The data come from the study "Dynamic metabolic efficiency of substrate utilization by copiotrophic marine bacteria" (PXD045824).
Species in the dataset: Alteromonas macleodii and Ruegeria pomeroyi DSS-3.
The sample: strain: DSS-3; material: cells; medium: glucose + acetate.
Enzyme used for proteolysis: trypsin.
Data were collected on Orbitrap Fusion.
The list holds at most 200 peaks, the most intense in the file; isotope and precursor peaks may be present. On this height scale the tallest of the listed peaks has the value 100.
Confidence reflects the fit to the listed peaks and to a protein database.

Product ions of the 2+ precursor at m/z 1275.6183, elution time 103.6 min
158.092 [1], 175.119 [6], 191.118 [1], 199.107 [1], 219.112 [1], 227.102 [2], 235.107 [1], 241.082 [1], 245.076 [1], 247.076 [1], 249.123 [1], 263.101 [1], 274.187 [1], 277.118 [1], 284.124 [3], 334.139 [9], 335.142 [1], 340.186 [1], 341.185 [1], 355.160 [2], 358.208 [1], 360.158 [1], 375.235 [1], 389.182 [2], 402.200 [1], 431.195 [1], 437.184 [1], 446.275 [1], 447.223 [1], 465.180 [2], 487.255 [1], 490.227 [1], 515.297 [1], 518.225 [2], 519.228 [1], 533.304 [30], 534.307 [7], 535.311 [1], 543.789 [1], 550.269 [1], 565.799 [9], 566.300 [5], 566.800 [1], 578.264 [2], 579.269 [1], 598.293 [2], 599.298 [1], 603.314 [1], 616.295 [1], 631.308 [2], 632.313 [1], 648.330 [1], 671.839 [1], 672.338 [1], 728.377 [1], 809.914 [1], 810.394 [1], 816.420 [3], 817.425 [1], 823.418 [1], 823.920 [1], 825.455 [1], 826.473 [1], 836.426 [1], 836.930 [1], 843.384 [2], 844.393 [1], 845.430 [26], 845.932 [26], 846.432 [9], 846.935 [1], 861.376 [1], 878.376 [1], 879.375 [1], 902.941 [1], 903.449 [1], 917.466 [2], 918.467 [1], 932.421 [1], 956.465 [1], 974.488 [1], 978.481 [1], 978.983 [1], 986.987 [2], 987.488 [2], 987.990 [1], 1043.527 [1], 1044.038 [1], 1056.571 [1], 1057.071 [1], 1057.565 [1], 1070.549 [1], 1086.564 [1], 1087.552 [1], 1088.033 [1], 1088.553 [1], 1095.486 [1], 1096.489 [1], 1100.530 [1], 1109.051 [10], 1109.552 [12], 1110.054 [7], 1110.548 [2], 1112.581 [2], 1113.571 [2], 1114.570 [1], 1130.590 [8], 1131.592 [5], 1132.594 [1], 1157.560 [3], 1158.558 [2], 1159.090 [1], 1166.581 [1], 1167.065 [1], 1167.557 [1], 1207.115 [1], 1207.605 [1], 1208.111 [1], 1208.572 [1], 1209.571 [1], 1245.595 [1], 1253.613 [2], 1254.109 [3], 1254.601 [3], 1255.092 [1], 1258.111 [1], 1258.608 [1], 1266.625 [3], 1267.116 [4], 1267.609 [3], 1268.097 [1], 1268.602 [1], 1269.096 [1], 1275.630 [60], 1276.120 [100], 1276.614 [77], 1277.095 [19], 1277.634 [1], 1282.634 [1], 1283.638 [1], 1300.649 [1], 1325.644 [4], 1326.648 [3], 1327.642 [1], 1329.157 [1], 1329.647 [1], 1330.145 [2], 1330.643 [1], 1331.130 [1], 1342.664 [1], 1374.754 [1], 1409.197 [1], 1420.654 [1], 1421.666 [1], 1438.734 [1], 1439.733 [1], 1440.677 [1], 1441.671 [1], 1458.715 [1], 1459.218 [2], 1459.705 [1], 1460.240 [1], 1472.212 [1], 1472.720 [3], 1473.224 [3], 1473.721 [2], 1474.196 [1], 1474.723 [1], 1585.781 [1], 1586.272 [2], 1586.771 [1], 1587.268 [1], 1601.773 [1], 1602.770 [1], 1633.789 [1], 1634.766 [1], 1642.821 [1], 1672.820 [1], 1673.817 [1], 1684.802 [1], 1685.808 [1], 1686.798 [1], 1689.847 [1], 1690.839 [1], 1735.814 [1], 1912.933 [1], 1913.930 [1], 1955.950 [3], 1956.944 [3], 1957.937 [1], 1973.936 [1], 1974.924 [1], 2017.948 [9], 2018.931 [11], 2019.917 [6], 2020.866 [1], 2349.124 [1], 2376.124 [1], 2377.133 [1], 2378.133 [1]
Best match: AFDMLPADAYLPDGRTPADSATVR (99%)
PTMs: none | Monoisotopic mass: 2549.2220 Da | Mass error: +0.0 ppm | Explained intensity: 41% | Backbone bonds with an ion: 18 of 23 | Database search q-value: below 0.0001 | Organism: Ruegeria pomeroyi
What each peak is:
ion	m/z
y1-NH3+	158.09
y1+	175.12
a2+	191.12
internal TP	199.11
b2+	219.11
internal AY	235.11
internal DM	247.08
internal FD	263.10
y2+	274.19
internal PAD	284.12
b3+	334.14
b3+ isotope	335.14
internal PADA	355.16
y3-NH3+	358.21
internal DML	360.16
y3+	375.24
a4+	437.18
y4+	446.28
b4+	465.18
y5-H2O+	515.30
internal PADAY	518.23
internal PADAY isotope	519.23
y5+	533.30
y5+ isotope	534.31
y5+ 2nd isotope	535.31
a5+	550.27
b5+	578.26
b5+ isotope	579.27
y6-NH3+	631.31
y6-NH3+ isotope	632.31
y6+	648.33
y13++	671.84
y13++ isotope	672.34
y14++	728.38
y15++	809.91
y8+	816.42
y8+ isotope	817.43
y16-H2O++	836.43
y16-H2O++ isotope	836.93
y16++	845.43
y16++ isotope	845.93
y16++ 2nd isotope	846.43
y16++ 3rd isotope	846.94
b8+	861.38
y17++	902.94
y17++ isotope	903.45
y9+	917.47
y9+ isotope	918.47
b9+	932.42
y19-NH3++	978.48
y19-NH3++ isotope	978.98
y19++	986.99
y19++ isotope	987.49
y19++ 2nd isotope	987.99
y20++	1043.53
y20++ isotope	1044.04
b10+	1095.49
b10+ isotope	1096.49
y21-NH3++	1100.53
y21++	1109.05
y21++ isotope	1109.55
y21++ 2nd isotope	1110.05
y21++ 3rd isotope	1110.55
y11-H2O+	1112.58
y11-NH3+	1113.57
y11-NH3+ isotope	1114.57
y11+	1130.59
y11+ isotope	1131.59
y11+ 2nd isotope	1132.59
y22-H2O++	1157.56
y22++	1166.58
b11+	1208.57
b11+ isotope	1209.57
p-H2O++	1266.63
p-H2O++ isotope	1267.12
p-H2O++ 2nd isotope	1267.61
y13-NH3+	1325.64
y13-NH3+ isotope	1326.65
y13-NH3+ 2nd isotope	1327.64
y13+	1342.66
b13+	1420.65
b13+ isotope	1421.67
y14-NH3+	1438.73
y14-NH3+ isotope	1439.73
y15-NH3+	1601.77
y15-NH3+ isotope	1602.77
y16-NH3+	1672.82
y16-NH3+ isotope	1673.82
y16+	1689.85
y16+ isotope	1690.84
y19-NH3+	1955.95
y19-NH3+ isotope	1956.94
y19-NH3+ 2nd isotope	1957.94
b19+	2017.95
b23+	2376.12
b23+ isotope	2377.13
b23+ 2nd isotope	2378.13